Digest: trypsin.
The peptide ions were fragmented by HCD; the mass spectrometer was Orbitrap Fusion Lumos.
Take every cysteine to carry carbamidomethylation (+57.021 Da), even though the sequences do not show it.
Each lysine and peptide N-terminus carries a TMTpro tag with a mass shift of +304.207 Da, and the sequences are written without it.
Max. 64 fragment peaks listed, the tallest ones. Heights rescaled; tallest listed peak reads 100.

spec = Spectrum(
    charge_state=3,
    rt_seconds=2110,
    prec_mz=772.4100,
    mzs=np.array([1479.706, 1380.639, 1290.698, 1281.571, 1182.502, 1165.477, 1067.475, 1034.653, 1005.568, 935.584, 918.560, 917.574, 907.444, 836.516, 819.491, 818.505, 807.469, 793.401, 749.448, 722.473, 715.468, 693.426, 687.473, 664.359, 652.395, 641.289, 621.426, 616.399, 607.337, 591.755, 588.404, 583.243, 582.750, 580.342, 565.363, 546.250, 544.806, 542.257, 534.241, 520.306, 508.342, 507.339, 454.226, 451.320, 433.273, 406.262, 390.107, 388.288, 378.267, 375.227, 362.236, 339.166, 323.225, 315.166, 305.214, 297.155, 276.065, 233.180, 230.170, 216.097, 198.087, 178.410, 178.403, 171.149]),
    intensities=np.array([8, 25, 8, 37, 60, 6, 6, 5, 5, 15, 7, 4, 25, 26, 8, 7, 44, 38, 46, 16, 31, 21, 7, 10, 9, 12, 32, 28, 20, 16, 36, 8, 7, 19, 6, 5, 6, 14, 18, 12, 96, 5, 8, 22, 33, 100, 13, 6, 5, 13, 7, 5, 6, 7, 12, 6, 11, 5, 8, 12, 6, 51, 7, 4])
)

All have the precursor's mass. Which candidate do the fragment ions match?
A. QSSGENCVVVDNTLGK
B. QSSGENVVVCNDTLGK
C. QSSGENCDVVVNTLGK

Answer C: QSSGENCDVVVNTLGK.

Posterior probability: 99%
Interpreted peaks: 508.342 = y2 | 1182.502 = b8 | 793.401 = b5 | 1281.571 = b9 | 433.273 = b1 | 621.426 = y3 | 836.516 = y5 | 1380.639 = b10 | 907.444 = b6 | 451.320 = y1 | 607.337 = b3 | 722.473 = y4 | 935.584 = y6 | 390.107 = internal NCD | 216.097 = internal NT | 520.306 = b2 | 305.214 = tag ion | 276.065 = internal CD | 664.359 = b4 | 819.491 = y5-NH3 | 1479.706 = b11 | 315.166 = internal VNT | 918.560 = y6-NH3 | 818.505 = y5-H2O | 1067.475 = b7 | 297.155 = internal VNT-H2O | 1165.477 = b8-NH3 | 198.087 = internal NT-H2O | 1034.653 = y7 | 917.574 = y6-H2O